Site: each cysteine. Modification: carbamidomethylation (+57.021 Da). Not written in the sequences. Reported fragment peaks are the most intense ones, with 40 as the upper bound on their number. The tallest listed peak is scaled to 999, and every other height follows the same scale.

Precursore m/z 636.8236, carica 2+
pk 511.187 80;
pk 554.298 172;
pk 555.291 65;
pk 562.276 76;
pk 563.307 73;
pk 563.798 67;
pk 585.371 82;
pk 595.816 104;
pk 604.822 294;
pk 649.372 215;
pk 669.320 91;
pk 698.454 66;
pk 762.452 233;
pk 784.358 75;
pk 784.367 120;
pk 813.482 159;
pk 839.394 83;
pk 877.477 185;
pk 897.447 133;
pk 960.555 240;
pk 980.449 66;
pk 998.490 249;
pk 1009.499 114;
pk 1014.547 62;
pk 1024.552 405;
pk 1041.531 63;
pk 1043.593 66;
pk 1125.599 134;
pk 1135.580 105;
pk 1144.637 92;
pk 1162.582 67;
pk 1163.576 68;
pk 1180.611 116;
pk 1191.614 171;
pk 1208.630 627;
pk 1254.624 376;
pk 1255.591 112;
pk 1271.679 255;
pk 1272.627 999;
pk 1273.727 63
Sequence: M(ox)TFDINM(ox)IKK (very high)
Calculated mass: 1271.6254 Da
Error: +5.7 ppm
Bond coverage: 5 of 9
Observed mass: 1271.633 Da
What each peak is: 649.372 is y5, 762.452 is y6, 877.477 is y7, 1024.552 is y8, 1125.599 is y9, 563.307 is y9 2+, 511.187 is b4, 585.371 is y5-CH4SO, 698.454 is y6-CH4SO, 813.482 is y7-CH4SO, 960.555 is y8-CH4SO, 554.298 is y9-H2O 2+, 604.822 is prec-CH4SO 2+, 1272.627 is prec
Another precursor seems to contribute: M(ox)KTINDFNFK/2 at m/z 637.32, with 555.291 is y4, 784.367 is y6, 897.447 is y7, 980.449 is b8, 998.490 is y8

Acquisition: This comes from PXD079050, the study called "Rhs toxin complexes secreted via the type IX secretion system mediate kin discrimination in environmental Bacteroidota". Sample from Chryseobacterium nematophagum. Recorded for this sample: material: culture supernatant (secreted proteins); time: overnight culture; extract: TCA precipitation. Protein digestion was performed with trypsin. The mass spectrometer used for acquisition was timsTOF HT.